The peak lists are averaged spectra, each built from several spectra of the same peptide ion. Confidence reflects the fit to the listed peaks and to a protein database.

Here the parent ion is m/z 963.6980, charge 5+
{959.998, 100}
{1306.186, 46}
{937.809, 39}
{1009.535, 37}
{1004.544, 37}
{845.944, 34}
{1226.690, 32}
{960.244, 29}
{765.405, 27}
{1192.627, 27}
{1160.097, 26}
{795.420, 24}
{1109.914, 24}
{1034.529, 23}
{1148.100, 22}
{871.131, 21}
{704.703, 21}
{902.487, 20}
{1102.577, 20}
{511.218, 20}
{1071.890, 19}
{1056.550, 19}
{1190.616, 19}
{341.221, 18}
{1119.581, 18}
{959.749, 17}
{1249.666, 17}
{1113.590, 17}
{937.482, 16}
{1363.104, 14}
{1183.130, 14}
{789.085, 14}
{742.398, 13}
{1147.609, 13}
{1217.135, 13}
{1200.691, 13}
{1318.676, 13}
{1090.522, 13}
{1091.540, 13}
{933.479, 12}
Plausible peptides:
- NIILAAHTTHDHIVHFYQLSALDWVDITSALQADPTKASEMLK | good
Modified residues: none
Molecular formula: C217H337N57O65S
Calculated mass: 4813.4538 Da
Stretches of unproven order: N1-I3, L4-Q18, S20-L22, S29-L31, P35-K43
Explained peaks:
m/z 1004.544: y9
m/z 1119.581: y10
m/z 1190.616: y11
m/z 1318.676: y12
m/z 795.420: y15^2
m/z 845.944: y16^2
m/z 902.487: y17^2
m/z 959.998: y18^2
m/z 1009.535: y19^2
m/z 1102.577: y20^2
m/z 1160.097: y21^2
m/z 341.221: b3
m/z 1056.550: b18^2
m/z 704.703: b18^3
m/z 742.398: b19^3
m/z 1306.186: b23^2
m/z 871.131: b23^3
m/z 1147.609: b20-H2O^2
m/z 1148.100: b20-NH3^2
m/z 1183.130: b21-H2O^2

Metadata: Species: Escherichia coli. Frag. method: HCD.